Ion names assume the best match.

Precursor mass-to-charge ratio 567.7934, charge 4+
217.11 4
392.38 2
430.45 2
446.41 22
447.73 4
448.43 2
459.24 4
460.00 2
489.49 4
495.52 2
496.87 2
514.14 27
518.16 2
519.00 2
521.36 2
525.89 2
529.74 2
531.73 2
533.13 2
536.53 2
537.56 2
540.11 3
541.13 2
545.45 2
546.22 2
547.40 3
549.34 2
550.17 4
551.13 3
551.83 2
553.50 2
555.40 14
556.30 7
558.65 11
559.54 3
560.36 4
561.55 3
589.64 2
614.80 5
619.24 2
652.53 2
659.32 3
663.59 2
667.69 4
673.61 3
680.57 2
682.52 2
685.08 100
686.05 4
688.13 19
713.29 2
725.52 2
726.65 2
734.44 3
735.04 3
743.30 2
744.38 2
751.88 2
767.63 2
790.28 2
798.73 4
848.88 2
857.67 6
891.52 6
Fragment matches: nothing assigned
Top candidate: not identified
Observed mass: 2267.144 Da

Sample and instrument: The study's record names Bathymodiolus thermophilus and Bathymodiolus azoricus. The sample: material: gill tissue. Peptides were generated by digestion with trypsin. Expect fragment mass errors of up to 0.5 m/z.